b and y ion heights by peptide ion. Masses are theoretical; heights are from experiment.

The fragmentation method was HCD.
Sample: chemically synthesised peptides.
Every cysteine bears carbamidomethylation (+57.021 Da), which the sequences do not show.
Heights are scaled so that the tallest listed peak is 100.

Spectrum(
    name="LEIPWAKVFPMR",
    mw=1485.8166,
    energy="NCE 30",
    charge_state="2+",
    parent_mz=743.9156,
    msms=[(175.119, 7, "y1"), (243.134, 50, "b2"), (356.218, 5, "b3"), (403.212, 6, "y3"), (517.784, 9, "y8++"), (550.281, 11, "y4"), (566.310, 100, "y9++"), (622.852, 23, "y10++"), (649.349, 12, "y5"), (687.374, 2, "y11++"), (777.444, 16, "y6"), (848.481, 22, "y7"), (1034.560, 9, "y8"), (1131.613, 54, "y9")]
)

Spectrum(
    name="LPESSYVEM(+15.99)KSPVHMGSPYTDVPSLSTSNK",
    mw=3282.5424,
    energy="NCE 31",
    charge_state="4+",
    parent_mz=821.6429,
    msms=[(147.113, 6, "y1"), (211.144, 8, "b2"), (261.156, 4, "y2"), (348.188, 5, "y3"), (417.222, 44, "y8++"), (427.219, 3, "b4"), (449.235, 7, "y4"), (536.267, 15, "y5"), (634.297, 3, "b11++"), (649.352, 12, "y6"), (677.314, 5, "b6"), (736.384, 20, "y7"), (776.383, 6, "b7"), (784.689, 5, "b21+++"), (833.436, 100, "y8"), (866.408, 5, "b15++"), (894.918, 4, "b16++"), (905.425, 3, "b8"), (932.505, 3, "y9"), (938.434, 7, "b17++"), (960.462, 4, "y18++"), (979.461, 3, "b27+++"), (1047.532, 7, "y10"), (1052.504, 3, "y20++"), (1057.493, 3, "y29+++"), (1068.492, 5, "b19++"), (1119.016, 3, "b20++"), (1148.579, 7, "y11"), (1176.530, 17, "b21++"), (1180.555, 2, "b10"), (1311.643, 3, "y12"), (1463.709, 3, "b13")]
)

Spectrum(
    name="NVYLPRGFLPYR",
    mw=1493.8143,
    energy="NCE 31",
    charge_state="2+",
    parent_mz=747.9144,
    msms=[(175.119, 100, "y1"), (214.119, 73, "b2"), (338.182, 2, "y2"), (377.182, 90, "b3"), (435.235, 27, "y3"), (490.266, 9, "b4"), (503.285, 32, "y8++"), (548.319, 7, "y4"), (559.827, 13, "y9++"), (579.327, 2, "b10++"), (641.359, 17, "y10++"), (690.893, 8, "y11++"), (695.388, 2, "y5"), (743.420, 14, "b6"), (752.409, 34, "y6"), (800.441, 2, "b7"), (947.510, 14, "b8"), (1005.563, 15, "y8"), (1060.594, 54, "b9"), (1118.647, 4, "y9"), (1281.710, 2, "y10"), (1320.710, 44, "b11")]
)

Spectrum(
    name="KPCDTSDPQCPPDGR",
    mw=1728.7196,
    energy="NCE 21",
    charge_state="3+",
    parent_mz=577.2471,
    msms=[(232.140, 5, "y2"), (271.140, 39, "y5++"), (351.155, 17, "y6++"), (444.220, 7, "y4"), (451.190, 4, "b8++"), (463.711, 44, "y8++"), (515.219, 22, "b9++"), (541.273, 100, "y5"), (595.234, 62, "b10++"), (689.292, 4, "b6"), (701.304, 39, "y6"), (804.319, 51, "b7"), (829.362, 3, "y7"), (901.372, 3, "b8"), (1029.431, 14, "b9"), (1189.461, 14, "b10")]
)

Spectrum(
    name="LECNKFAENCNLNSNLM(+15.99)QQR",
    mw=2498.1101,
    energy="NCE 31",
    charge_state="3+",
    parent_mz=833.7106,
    msms=[(175.119, 30, "y1"), (243.134, 47, "b2"), (303.178, 27, "y2"), (346.181, 5, "y5++"), (403.165, 30, "b3"), (431.236, 50, "y3"), (446.719, 5, "y7++"), (496.729, 3, "b8++"), (517.208, 10, "b4"), (553.750, 10, "b9++"), (560.282, 3, "y9++"), (578.271, 54, "y4"), (633.766, 13, "b10++"), (645.302, 17, "b5"), (690.787, 12, "b11++"), (691.356, 31, "y5"), (747.329, 20, "b12++"), (792.371, 23, "b6"), (805.398, 41, "y6"), (863.408, 26, "b7"), (892.431, 77, "y7"), (961.430, 5, "b16++"), (992.451, 30, "b8"), (1006.473, 100, "y8"), (1106.494, 15, "b9"), (1119.557, 21, "y9"), (1128.999, 5, "y18++"), (1233.600, 12, "y10"), (1266.524, 6, "b10"), (1380.567, 10, "b11")]
)

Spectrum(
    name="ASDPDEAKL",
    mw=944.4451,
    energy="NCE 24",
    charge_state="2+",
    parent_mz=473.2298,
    msms=[(132.102, 7, "y1"), (159.076, 41, "b2"), (260.197, 8, "y2"), (274.103, 31, "b3"), (288.155, 1, "y5++"), (331.234, 8, "y3"), (336.682, 50, "y6++"), (371.156, 1, "b4"), (394.195, 53, "y7++"), (407.682, 2, "b8++"), (437.711, 8, "y8++"), (460.277, 5, "y4"), (486.183, 1, "b5"), (575.304, 7, "y5"), (615.226, 4, "b6"), (672.356, 100, "y6"), (686.263, 7, "b7"), (787.383, 47, "y7"), (814.358, 3, "b8"), (874.415, 14, "y8")]
)

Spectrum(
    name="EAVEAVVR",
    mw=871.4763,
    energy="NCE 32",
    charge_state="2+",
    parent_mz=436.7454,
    msms=[(175.119, 24, "y1"), (201.087, 25, "b2"), (222.650, 1, "y4++"), (274.187, 19, "y2"), (287.171, 1, "y5++"), (300.155, 11, "b3"), (336.706, 1, "y6++"), (372.224, 1, "y7++"), (373.256, 24, "y3"), (429.198, 1, "b4"), (444.293, 81, "y4"), (573.336, 100, "y5"), (672.404, 32, "y6"), (743.441, 5, "y7")]
)

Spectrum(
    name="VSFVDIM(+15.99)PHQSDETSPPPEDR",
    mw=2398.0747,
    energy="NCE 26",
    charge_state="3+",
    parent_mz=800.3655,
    msms=[(175.119, 7, "y1"), (187.108, 19, "b2"), (290.146, 5, "y2"), (307.151, 5, "y5++"), (334.176, 18, "b3"), (355.677, 49, "y6++"), (399.193, 5, "y7++"), (433.245, 10, "b4"), (516.241, 6, "y4"), (548.271, 9, "b5"), (613.294, 21, "y5"), (661.356, 4, "b6"), (710.347, 73, "y6"), (747.826, 13, "y13++"), (751.335, 2, "b13++"), (796.353, 51, "y14++"), (797.379, 26, "y7"), (801.859, 2, "b14++"), (808.391, 5, "b7"), (845.375, 4, "b15++"), (869.870, 28, "y15++"), (898.427, 8, "y8"), (926.413, 28, "y16++"), (983.926, 100, "y17++"), (1027.469, 5, "y9"), (1033.460, 59, "y18++"), (1106.994, 38, "y19++"), (1142.496, 7, "y10"), (1150.510, 28, "y20++"), (1229.528, 7, "y11"), (1357.587, 5, "y12"), (1591.698, 4, "y14")]
)

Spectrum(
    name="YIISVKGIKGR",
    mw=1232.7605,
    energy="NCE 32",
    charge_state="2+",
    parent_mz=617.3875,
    msms=[(175.119, 69, "y1"), (277.155, 70, "b2"), (422.772, 32, "y8++"), (479.314, 100, "y9++"), (530.341, 80, "y5"), (535.856, 31, "y10++"), (658.436, 55, "y6"), (757.504, 23, "y7"), (844.536, 91, "y8"), (957.620, 84, "y9")]
)

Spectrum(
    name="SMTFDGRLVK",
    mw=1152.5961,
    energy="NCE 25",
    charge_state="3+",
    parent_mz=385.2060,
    msms=[(147.113, 47, "y1"), (219.080, 15, "b2"), (246.181, 3, "y2"), (286.698, 19, "y5++"), (320.127, 2, "b3"), (344.211, 6, "y6++"), (359.265, 1, "y3"), (417.745, 46, "y7++"), (468.269, 100, "y8++"), (533.789, 8, "y9++"), (572.388, 10, "y5"), (687.415, 28, "y6"), (834.483, 7, "y7"), (935.531, 1, "y8")]
)

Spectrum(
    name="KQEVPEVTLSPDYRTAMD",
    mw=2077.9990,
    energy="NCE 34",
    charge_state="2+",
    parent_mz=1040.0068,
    msms=[(257.161, 18, "b2"), (265.085, 3, "y2"), (386.203, 22, "b3"), (485.272, 19, "b4"), (582.325, 2, "b5"), (593.271, 5, "y5"), (711.367, 5, "b6"), (756.334, 100, "y6"), (968.414, 14, "y8")]
)